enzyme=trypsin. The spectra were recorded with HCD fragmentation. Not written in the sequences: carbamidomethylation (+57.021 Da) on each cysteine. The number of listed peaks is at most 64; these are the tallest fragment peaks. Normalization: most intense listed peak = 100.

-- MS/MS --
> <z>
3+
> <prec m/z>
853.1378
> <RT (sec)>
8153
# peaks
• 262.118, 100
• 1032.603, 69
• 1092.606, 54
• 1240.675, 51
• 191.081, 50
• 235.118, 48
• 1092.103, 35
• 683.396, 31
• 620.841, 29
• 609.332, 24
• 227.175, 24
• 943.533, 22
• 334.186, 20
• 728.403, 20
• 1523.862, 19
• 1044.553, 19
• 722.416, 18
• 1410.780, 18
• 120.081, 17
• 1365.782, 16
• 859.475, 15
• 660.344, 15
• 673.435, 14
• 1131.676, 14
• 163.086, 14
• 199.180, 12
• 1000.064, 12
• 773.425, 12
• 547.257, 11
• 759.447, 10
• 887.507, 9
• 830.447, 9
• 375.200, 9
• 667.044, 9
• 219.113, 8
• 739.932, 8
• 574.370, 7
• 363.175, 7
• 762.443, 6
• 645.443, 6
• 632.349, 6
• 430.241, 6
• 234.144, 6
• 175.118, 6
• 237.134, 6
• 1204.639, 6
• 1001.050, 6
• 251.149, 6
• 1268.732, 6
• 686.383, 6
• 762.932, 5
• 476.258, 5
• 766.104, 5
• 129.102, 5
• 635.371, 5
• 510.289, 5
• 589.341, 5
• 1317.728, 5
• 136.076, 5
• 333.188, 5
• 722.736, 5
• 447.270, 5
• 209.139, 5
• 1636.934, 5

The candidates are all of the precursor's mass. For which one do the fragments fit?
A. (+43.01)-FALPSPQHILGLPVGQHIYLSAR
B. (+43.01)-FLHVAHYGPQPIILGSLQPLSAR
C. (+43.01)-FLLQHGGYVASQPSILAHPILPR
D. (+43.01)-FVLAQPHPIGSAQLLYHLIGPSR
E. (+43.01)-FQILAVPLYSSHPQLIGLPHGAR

Choose A, (+43.01)-FALPSPQHILGLPVGQHIYLSAR.

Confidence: very strong, 99%
Ions assigned: {"262.118": "b(2)", "1092.606": "y(20)^2+ isotope", "1240.675": "y(11)", "191.081": "b(1)", "1092.103": "y(20)^2+", "620.841": "y(11)^2+", "609.332": "y(5)", "728.403": "y(20)^3+", "1523.862": "y(14)", "1044.553": "y(9)", "722.416": "y(6)", "1410.780": "y(13)", "120.081": "imm(F)", "859.475": "y(7)", "660.344": "int. PSPQHI", "163.086": "a(1)", "1000.064": "y(18)^2+", "547.257": "int. PSPQH", "887.507": "y(16)^2+", "375.200": "b(3)", "363.175": "int. PQH", "762.443": "y(14)^2+", "632.349": "int. PVGQHI", "430.241": "y(7)^2+", "175.118": "y(1)", "1204.639": "b(11)", "251.149": "int. HI", "476.258": "int. PQHI", "766.104": "y(21)^3+", "589.341": "int. PQHIL", "1317.728": "b(12)", "136.076": "imm(Y)", "333.188": "y(3)", "1636.934": "y(15)"}
Likely co-fragmented peptide: LILPHVPAILQYLSK (2+), giving b(2) 227.175, y(2) 234.144, y(4) 510.289, b(5) 574.370, b(6) 673.435, y(9) 1032.603, y(10) 1131.676, y(11) 1268.732, y(12) 1365.782